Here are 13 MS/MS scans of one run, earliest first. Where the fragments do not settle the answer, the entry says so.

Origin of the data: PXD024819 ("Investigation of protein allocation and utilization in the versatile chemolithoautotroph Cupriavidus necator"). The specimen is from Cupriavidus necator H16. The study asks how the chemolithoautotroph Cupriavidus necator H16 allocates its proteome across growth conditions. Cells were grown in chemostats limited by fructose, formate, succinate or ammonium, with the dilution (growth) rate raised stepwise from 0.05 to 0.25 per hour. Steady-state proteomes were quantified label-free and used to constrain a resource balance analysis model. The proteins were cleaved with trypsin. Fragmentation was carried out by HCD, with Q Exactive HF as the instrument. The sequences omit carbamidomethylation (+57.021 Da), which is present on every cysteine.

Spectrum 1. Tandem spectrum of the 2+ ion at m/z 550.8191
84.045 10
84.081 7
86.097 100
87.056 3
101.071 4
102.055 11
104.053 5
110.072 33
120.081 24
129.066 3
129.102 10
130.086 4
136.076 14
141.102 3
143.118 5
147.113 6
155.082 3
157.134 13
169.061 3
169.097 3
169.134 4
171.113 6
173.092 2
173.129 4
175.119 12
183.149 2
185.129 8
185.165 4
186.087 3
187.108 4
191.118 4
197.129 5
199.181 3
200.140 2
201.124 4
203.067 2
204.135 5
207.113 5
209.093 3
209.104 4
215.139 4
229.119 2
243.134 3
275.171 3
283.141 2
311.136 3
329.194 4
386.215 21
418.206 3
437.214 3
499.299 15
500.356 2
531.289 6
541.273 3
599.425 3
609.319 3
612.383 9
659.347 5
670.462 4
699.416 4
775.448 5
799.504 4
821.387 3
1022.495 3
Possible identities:
1) SDVEAVVLIR (probable)
Peaks accounted for: 84.045 (imm E-H2O), 86.097 (imm L/I), 102.055 (imm E), 175.119 (y1), 203.067 (b2), 500.356 (y4), 599.425 (y5), 670.462 (y6), 799.504 (y7)

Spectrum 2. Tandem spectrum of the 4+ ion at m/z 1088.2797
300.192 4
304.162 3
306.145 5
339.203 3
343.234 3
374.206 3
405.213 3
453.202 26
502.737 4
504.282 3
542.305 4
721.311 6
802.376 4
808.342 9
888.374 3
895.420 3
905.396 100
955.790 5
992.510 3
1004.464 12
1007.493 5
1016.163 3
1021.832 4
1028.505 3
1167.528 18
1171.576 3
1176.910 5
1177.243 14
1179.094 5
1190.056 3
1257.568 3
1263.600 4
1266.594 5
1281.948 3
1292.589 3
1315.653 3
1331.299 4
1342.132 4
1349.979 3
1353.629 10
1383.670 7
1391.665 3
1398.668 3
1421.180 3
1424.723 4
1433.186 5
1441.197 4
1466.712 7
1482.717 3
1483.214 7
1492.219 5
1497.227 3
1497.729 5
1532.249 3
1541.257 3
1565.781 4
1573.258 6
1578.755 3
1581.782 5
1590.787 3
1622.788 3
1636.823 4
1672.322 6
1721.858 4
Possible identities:
1) VVTGFGNSEFDSEGRYVEVQYPHLAVISVYVPSGSSGEER picked at isotope +3 (probable)
Peaks accounted for: 300.192 (b3), 304.162 (y2), 306.145 (internal TGF), 339.203 (b4-H2O), 405.213 (internal VTGF), 453.202 (y9 2+), 502.737 (y10 2+), 504.282 (b5), 721.311 (y7), 808.342 (y8), 888.374 (y9-NH3), 905.396 (y9), 992.510 (y19 2+), 1004.464 (y10), 1167.528 (y11), 1179.094 (y22-NH3 2+), 1266.594 (y12), 1281.948 (y35 3+), 1349.979 (y37 3+), 1353.629 (y13), 1391.665 (b25 2+), 1441.197 (b26 2+), 1466.712 (y14), 1497.729 (b27 2+), 1532.249 (b28-H2O 2+), 1541.257 (b28 2+), 1565.781 (y15), 1581.782 (b29-H2O 2+), 1590.787 (b29 2+), 1636.823 (y16), 1672.322 (b30 2+), 1721.858 (b31 2+)

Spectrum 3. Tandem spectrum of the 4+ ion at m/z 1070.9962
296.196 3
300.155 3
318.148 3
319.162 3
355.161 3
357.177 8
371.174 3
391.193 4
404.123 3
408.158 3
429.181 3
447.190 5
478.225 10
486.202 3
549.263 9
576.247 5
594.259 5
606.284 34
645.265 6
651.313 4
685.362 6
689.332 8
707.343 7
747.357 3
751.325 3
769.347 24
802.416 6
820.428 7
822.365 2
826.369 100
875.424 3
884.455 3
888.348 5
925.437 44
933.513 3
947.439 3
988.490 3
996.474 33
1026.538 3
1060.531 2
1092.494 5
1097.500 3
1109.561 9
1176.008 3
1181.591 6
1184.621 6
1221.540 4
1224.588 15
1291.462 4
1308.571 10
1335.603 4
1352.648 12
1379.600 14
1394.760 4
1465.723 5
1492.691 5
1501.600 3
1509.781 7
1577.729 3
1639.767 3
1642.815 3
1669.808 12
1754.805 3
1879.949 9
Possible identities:
1) SVMEFLLINHPLDCPICDQGGECQLQDLAVGYGASESR picked at isotope +2 (confident)
Peaks accounted for: 300.155 (internal DLA), 318.148 (b3), 357.177 (internal LQD), 371.174 (internal CPI), 391.193 (y3), 404.123 (internal CDQ), 408.158 (internal MEF), 429.181 (b4-H2O), 447.190 (b4), 478.225 (y4), 486.202 (internal PLDC), 549.263 (y5), 576.247 (b5-H2O), 594.259 (b5), 606.284 (y6), 689.332 (b6-H2O), 707.343 (b6), 769.347 (y7), 802.416 (b7-H2O), 820.428 (b7), 826.369 (y8), 875.424 (b15-NH3 2+), 925.437 (y9), 933.513 (b8), 996.474 (y10), 1109.561 (y11), 1184.621 (b10), 1224.588 (y12), 1352.648 (y13), 1394.760 (b12), 1465.723 (y14), 1509.781 (b13), 1669.808 (b14), 1879.949 (b16)

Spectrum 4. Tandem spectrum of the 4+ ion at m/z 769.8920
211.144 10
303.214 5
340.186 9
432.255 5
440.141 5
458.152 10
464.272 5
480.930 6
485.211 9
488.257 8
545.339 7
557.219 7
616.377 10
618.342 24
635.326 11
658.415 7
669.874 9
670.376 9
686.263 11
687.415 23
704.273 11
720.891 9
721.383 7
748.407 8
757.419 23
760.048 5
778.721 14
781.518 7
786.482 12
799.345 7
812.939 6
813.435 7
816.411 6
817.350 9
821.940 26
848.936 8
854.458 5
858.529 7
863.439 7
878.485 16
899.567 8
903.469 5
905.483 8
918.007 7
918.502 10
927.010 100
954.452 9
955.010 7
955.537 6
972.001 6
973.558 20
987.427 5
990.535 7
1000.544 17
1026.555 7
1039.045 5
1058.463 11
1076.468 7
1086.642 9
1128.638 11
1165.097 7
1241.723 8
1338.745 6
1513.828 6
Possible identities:
1) EGSSDVEITSAFPLEGSQLNDLVAALERK picked at isotope +1 (confident)
Peaks accounted for: 211.144 (internal PL), 303.214 (y2), 340.186 (internal PLE), 432.255 (y3), 458.152 (b5-H2O), 545.339 (y4), 557.219 (b6-H2O), 616.377 (y5), 618.342 (y17 3+), 686.263 (b7-H2O), 687.415 (y6), 704.273 (b7), 748.407 (y14-H2O 2+), 757.419 (y14 2+), 786.482 (y7), 799.345 (b8-H2O), 812.939 (y15-H2O 2+), 813.435 (y15-NH3 2+), 817.350 (b8), 821.940 (y15 2+), 878.485 (y16 2+), 899.567 (y8), 918.007 (y17-H2O 2+), 918.502 (y17-NH3 2+), 927.010 (y17 2+), 987.427 (b10-H2O), 1000.544 (y18 2+), 1058.463 (b11-H2O), 1076.468 (b11), 1128.638 (y10), 1241.723 (y11), 1513.828 (y14)

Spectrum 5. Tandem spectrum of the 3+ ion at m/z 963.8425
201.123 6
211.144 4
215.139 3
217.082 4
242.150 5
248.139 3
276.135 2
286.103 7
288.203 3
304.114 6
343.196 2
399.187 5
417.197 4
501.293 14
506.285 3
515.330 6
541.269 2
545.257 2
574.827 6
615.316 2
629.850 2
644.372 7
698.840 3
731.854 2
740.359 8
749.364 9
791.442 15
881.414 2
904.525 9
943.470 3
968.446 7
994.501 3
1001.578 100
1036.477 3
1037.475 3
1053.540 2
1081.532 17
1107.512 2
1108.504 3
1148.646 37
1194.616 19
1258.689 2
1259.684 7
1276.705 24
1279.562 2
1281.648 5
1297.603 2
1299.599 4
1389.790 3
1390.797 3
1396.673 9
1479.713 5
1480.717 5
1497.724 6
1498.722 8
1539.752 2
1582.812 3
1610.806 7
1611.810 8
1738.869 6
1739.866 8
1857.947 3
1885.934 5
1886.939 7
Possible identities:
1) SIGDYREFLLSDTLQFPLFEQVLR picked at isotope +3 (confident)
Peaks accounted for: 201.123 (b2), 211.144 (internal PL), 215.139 (internal TL), 217.082 (internal DT), 242.150 (internal LQ), 248.139 (internal QF-CO), 276.135 (internal QF), 286.103 (internal SDT-H2O), 288.203 (y2), 304.114 (internal SDT), 343.196 (internal TLQ), 417.197 (internal LSDT), 501.293 (y8 2+), 515.330 (y4), 541.269 (b9 2+), 574.827 (y9 2+), 615.316 (internal PLFEQ), 629.850 (y10-H2O 2+), 644.372 (y5), 698.840 (b12 2+), 740.359 (b13-H2O 2+), 749.364 (b13 2+), 791.442 (y6), 904.525 (y7), 943.470 (b16 2+), 968.446 (b8), 1001.578 (y8), 1053.540 (a9), 1081.532 (b9), 1148.646 (y9), 1194.616 (b10), 1258.689 (y10-H2O), 1259.684 (y10-NH3), 1276.705 (y10), 1281.648 (b11), 1389.790 (y11), 1390.797 (y11 iso1), 1396.673 (b12), 1479.713 (b13-H2O), 1480.717 (b13-H2O iso1), 1497.724 (b13), 1498.722 (b13 iso1), 1582.812 (a14), 1610.806 (b14), 1611.810 (b14 iso1), 1738.869 (b15), 1739.866 (b15 iso1), 1857.947 (a16), 1885.934 (b16), 1886.939 (b16 iso1)

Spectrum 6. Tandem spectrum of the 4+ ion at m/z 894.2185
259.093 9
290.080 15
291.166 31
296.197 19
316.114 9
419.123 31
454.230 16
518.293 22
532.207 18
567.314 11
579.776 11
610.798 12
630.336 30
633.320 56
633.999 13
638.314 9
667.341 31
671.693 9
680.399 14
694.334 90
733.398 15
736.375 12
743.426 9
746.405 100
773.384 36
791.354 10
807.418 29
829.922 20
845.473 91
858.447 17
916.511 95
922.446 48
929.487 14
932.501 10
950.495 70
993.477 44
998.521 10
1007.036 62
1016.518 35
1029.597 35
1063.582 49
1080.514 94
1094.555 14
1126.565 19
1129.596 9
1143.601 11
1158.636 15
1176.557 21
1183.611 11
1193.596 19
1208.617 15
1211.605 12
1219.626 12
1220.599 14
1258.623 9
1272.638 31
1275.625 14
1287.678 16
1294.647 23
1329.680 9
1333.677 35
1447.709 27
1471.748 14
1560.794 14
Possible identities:
1) LADTHKPDDLNLPDIQLLLCEELAVIDNLSGK picked at isotope +1 (confident)
Peaks accounted for: 259.093 (internal EE), 290.080 (internal CE), 291.166 (y3), 419.123 (internal CEE), 454.230 (internal PDIQ), 518.293 (y5), 532.207 (internal LCEE), 567.314 (internal PDIQL), 610.798 (b11 2+), 633.320 (y6), 633.999 (b17 3+), 667.341 (b12 2+), 671.693 (b18 3+), 680.399 (internal PDIQLL), 746.405 (y7), 773.384 (b14 2+), 829.922 (b15 2+), 845.473 (y8), 916.511 (y9), 950.495 (b17 2+), 998.521 (b18-NH3 2+), 1007.036 (b18 2+), 1029.597 (y10), 1063.582 (b19 2+), 1143.601 (b20 2+), 1158.636 (y11), 1220.599 (b11), 1272.638 (b22 2+), 1287.678 (y12), 1333.677 (b12), 1447.709 (y13), 1560.794 (y14)

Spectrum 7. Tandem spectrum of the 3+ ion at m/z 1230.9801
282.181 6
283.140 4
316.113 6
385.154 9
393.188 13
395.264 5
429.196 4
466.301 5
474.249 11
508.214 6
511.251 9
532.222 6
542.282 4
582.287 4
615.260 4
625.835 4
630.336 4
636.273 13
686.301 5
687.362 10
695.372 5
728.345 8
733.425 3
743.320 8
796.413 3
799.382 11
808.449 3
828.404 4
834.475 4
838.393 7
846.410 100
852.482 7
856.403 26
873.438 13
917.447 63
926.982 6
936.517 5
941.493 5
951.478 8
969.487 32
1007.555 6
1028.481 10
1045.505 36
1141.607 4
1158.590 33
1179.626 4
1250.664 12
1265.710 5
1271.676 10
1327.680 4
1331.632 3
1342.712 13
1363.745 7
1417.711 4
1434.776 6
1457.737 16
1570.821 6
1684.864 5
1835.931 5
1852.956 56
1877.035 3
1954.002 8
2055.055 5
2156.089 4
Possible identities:
1) LIDEAGEAGLPLAIATTTTPANLDALLQAPLGADW[+31.9898]R (probable)
Peaks accounted for: 282.181 (internal PLA), 283.140 (internal PAN), 316.113 (internal DEA), 393.188 (y2), 395.264 (internal LPLA), 429.196 (internal IDEA), 466.301 (internal PLAIA), 508.214 (y3), 511.251 (internal PANLD), 542.282 (b5), 582.287 (internal PANLDA), 636.273 (y5), 728.345 (b7), 799.382 (b8), 828.404 (y7-H2O), 838.393 (b9-H2O), 846.410 (y7), 856.403 (b9), 917.447 (y8), 926.982 (y17 2+), 941.493 (a10), 951.478 (b10-H2O), 969.487 (b10), 1028.481 (y9-NH3), 1045.505 (y9), 1158.590 (y10), 1179.626 (b12), 1250.664 (b13), 1271.676 (y11), 1342.712 (y12), 1363.745 (b14), 1434.776 (b15), 1457.737 (y13), 1570.821 (y14), 1684.864 (y15), 1835.931 (y17-NH3), 1852.956 (y17), 1954.002 (y18), 2055.055 (y19), 2156.089 (y20)

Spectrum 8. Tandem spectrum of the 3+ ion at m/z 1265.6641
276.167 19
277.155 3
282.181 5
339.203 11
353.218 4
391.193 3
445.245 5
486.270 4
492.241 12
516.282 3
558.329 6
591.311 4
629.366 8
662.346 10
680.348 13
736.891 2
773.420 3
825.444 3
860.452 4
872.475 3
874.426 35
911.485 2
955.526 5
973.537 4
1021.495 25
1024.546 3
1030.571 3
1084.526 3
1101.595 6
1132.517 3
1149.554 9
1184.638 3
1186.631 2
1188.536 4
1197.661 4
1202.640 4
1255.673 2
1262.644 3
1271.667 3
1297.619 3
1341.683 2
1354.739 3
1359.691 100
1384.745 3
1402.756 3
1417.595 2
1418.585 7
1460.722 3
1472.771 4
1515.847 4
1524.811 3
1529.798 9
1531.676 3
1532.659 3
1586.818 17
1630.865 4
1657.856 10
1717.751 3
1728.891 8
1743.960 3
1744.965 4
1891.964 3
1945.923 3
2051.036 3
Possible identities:
1) YLPALAGSSLGATSLLDLGTYAAGGLPLQFPDAVTDTR picked at isotope +2 (confident)
Peaks accounted for: 276.167 (y2), 277.155 (b2), 282.181 (internal LPA), 339.203 (internal PLQ), 353.218 (internal PALA), 391.193 (y3), 445.245 (b4), 486.270 (internal PLQF), 492.241 (y4), 558.329 (b5), 591.311 (y5), 629.366 (b6), 662.346 (y6), 680.348 (y12 2+), 736.891 (y13 2+), 773.420 (b8), 860.452 (b9), 874.426 (y8), 955.526 (b10-H2O), 973.537 (b10), 1021.495 (y9), 1101.595 (b12), 1132.517 (y10-NH3), 1149.554 (y10), 1184.638 (b13-H2O), 1202.640 (b13), 1262.644 (y11), 1271.667 (b14-H2O), 1341.683 (y12-H2O), 1359.691 (y12), 1384.745 (b15-H2O), 1402.756 (b15), 1472.771 (y13), 1515.847 (b16), 1529.798 (y14), 1586.818 (y15), 1630.865 (b17), 1657.856 (y16), 1728.891 (y17), 1743.960 (b18), 1744.965 (b18 iso1), 1891.964 (y18)

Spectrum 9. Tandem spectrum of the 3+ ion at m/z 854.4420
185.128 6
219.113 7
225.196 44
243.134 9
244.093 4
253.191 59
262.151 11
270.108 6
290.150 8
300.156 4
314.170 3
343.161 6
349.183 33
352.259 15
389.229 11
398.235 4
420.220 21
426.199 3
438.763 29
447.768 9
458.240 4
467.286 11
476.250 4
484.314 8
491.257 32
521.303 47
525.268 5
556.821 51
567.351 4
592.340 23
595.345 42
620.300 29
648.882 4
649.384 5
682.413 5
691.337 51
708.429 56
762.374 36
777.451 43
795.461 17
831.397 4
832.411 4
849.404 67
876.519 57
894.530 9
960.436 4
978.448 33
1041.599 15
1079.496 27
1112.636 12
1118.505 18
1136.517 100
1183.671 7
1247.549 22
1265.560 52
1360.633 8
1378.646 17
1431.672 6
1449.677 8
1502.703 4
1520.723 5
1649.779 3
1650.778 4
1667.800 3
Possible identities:
1) [+26.0157]-ILVDQLSVFAALEGTESAAEAASSR (likely)
Peaks accounted for: 185.128 (internal AL), 219.113 (internal FA), 225.196 (a2), 243.134 (internal LE), 244.093 (internal DQ), 253.191 (b2), 262.151 (y2), 290.150 (internal FAA), 300.156 (internal LEG), 314.170 (internal ALE), 343.161 (internal VDQ), 349.183 (y3), 352.259 (b3), 420.220 (y4), 467.286 (b4), 491.257 (y5), 567.351 (a5), 595.345 (b5), 620.300 (y6), 691.337 (y7), 708.429 (b6), 762.374 (y8), 777.451 (b7-H2O), 795.461 (b7), 831.397 (y9-H2O), 849.404 (y9), 876.519 (b8-H2O), 894.530 (b8), 960.436 (y10-H2O), 978.448 (y10), 1041.599 (b9), 1079.496 (y11), 1112.636 (b10), 1118.505 (y12-H2O), 1136.517 (y12), 1183.671 (b11), 1247.549 (y13-H2O), 1265.560 (y13), 1360.633 (y14-H2O), 1378.646 (y14), 1431.672 (y15-H2O), 1449.677 (y15), 1502.703 (y16-H2O), 1520.723 (y16), 1649.779 (y17-H2O), 1650.778 (y17-H2O iso1), 1667.800 (y17)

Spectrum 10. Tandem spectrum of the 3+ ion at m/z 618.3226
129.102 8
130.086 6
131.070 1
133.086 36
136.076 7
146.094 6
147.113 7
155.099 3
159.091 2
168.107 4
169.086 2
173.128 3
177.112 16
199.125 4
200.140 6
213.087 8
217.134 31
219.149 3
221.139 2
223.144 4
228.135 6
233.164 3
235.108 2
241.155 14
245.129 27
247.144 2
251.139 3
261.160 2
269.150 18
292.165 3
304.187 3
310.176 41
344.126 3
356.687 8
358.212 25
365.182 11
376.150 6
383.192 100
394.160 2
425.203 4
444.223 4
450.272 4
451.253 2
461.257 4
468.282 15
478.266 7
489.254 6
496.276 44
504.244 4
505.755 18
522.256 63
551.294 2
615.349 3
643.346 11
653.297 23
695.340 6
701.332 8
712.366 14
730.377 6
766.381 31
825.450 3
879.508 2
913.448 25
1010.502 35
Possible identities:
1) [+26.0157]-ELNLFSLPFLMPDYK (probable)
Peaks accounted for: 129.102 (y1-H2O), 130.086 (y1-NH3), 136.076 (imm Y), 147.113 (y1), 200.140 (internal LN-CO), 213.087 (internal PD), 217.134 (internal PF-CO), 228.135 (internal LN), 233.164 (internal LF-CO), 235.108 (internal FS), 241.155 (a2), 245.129 (internal PF), 251.139 (b2-H2O), 261.160 (internal LF), 269.150 (b2), 292.165 (y2-H2O), 310.176 (y2), 344.126 (internal MPD), 358.212 (internal LPF), 365.182 (b3-H2O), 376.150 (internal PDY), 383.192 (b3), 425.203 (y3), 468.282 (a4), 478.266 (b4-H2O), 489.254 (internal PFLM), 496.276 (b4), 504.244 (y4-H2O), 505.755 (y8 2+), 522.256 (y4), 615.349 (a5), 643.346 (b5), 653.297 (y5), 701.332 (internal PFLMPD), 712.366 (b6-H2O), 730.377 (b6), 766.381 (y6), 825.450 (b7-H2O), 913.448 (y7), 1010.502 (y8)

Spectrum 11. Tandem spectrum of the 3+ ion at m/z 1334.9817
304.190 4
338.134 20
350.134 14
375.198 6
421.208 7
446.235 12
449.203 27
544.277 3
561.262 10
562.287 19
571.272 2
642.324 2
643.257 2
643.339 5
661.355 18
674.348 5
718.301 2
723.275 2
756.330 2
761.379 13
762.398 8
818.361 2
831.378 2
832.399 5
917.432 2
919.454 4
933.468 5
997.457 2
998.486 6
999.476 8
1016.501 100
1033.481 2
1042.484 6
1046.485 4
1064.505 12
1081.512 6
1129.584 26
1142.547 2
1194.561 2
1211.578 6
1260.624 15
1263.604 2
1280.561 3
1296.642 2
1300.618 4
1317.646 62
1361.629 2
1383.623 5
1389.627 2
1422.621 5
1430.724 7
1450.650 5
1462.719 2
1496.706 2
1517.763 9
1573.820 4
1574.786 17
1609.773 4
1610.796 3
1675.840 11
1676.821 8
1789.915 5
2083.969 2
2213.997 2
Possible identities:
1) SFDVIVTGNMFGDILSDEAAMLTGSIGMLPSASLDANNK picked at isotope +1 (confident)
Peaks accounted for: 350.134 (b3), 375.198 (y3), 421.208 (a4), 446.235 (y4), 449.203 (b4), 544.277 (b5-H2O), 561.262 (y5), 562.287 (b5), 571.272 (internal PSASLD), 643.339 (b6-H2O), 661.355 (b6), 674.348 (y6), 761.379 (y7), 762.398 (b7), 919.454 (y9), 933.468 (b9), 998.486 (y10-H2O), 999.476 (y10-NH3), 1016.501 (y10), 1064.505 (b10), 1129.584 (y11), 1211.578 (b11), 1260.624 (y12), 1300.618 (y13-NH3), 1317.646 (y13), 1383.623 (b13), 1430.724 (y14), 1496.706 (b14), 1517.763 (y15), 1574.786 (y16), 1675.840 (y17), 2213.997 (b21)

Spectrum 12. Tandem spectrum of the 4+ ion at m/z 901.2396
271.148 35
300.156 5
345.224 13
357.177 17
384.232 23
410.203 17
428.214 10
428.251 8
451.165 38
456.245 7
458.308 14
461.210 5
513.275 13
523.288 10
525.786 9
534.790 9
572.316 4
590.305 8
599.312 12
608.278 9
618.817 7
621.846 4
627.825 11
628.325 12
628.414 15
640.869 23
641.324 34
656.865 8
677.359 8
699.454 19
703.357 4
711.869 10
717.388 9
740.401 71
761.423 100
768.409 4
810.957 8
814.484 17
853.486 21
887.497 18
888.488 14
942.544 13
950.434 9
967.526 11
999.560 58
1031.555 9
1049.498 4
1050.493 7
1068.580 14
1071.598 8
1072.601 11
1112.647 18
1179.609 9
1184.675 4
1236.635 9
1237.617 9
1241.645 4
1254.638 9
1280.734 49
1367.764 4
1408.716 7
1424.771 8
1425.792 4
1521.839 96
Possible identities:
1) M[+15.9949]LIEHVLNTEGVSLAGALDVPGSPALGQDAGLLLGR picked at isotope +2 (probable)
Peaks accounted for: 300.156 (internal ALD), 345.224 (y3), 357.177 (internal GALD), 410.203 (internal PGSPA), 428.251 (internal VLNT), 458.308 (y4), 523.288 (internal PGSPAL), 628.414 (y6), 640.869 (y13 2+), 699.454 (y7), 761.423 (y16 2+), 810.957 (y17 2+), 814.484 (y8), 942.544 (y9), 999.560 (y10), 1112.647 (y11), 1280.734 (y13), 1367.764 (y14), 1521.839 (y16)

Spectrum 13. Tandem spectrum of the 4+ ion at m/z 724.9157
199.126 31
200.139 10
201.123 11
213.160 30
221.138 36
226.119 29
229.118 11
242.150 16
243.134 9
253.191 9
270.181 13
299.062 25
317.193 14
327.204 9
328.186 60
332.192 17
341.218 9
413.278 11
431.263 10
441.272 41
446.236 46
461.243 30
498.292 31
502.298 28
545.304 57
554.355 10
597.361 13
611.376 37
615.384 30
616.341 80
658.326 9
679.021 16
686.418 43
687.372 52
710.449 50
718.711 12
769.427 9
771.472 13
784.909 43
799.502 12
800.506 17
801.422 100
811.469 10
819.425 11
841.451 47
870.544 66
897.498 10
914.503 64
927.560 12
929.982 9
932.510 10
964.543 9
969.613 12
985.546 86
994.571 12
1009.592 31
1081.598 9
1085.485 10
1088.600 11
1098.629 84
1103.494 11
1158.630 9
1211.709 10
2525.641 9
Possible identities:
1) IVDIIGVIEGIAFQTNILALNAAVEAAR picked at isotope +2 (confident)
Peaks accounted for: 201.123 (internal DI-CO), 213.160 (b2), 229.118 (internal DI), 242.150 (internal GIA), 243.134 (internal IE), 270.181 (internal IGV), 317.193 (y3), 328.186 (b3), 341.218 (internal NIL), 413.278 (a4), 441.272 (b4), 446.236 (y4), 545.304 (y5), 554.355 (b5), 597.361 (y12-H2O 2+), 611.376 (b6), 616.341 (y6), 687.372 (y7), 710.449 (b7), 769.427 (y15-NH3 2+), 801.422 (y8), 914.503 (y9), 985.546 (y10), 1009.592 (b10), 1081.598 (y11-NH3), 1098.629 (y11), 1211.709 (y12)